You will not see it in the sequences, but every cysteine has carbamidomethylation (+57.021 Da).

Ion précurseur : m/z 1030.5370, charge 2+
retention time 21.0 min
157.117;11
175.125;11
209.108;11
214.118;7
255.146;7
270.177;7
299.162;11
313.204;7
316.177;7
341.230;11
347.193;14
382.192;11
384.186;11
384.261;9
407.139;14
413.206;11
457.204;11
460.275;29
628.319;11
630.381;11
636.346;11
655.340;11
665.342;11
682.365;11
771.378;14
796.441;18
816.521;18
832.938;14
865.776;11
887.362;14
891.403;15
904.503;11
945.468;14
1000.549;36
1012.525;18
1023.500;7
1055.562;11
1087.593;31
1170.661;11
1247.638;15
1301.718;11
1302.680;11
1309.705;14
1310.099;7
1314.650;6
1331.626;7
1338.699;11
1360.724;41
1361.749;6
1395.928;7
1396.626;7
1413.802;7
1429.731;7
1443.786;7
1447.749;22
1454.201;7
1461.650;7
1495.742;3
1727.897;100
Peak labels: 347.19 y3, 460.28 y4, 630.38 y6, 1000.55 y10, 1087.59 y11, 1247.64 y12, 1360.72 y13, 1447.75 y14, 270.18 b3, 1331.63 b14, 1429.73 y14-H2O, 682.37 b8-H2O
Peptide call: VGLAASNSLCSPSSVAVIEAK
Probability: 99%
Theoretical neutral mass: 2059.0620 Da
Mass error: -1.2 ppm
Share of listed intensity explained: 29%
Cleavages seen: 10 of 20
Source protein: ADAM DEC1 (ADAMDEC1, O15204)
Taxon: Homo sapiens
Measured neutral mass: 2059.059 Da
Order not shown by the fragments: V1-L3, A4-N7, P12-S14, A16-V17, E19-K21

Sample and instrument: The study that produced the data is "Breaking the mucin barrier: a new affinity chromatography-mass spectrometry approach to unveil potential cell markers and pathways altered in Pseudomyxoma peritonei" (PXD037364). Species listed for the study: Homo sapiens and Trypanosoma cruzi cruzi. The digest was prepared with trypsin. Data were collected on TripleTOF 6600.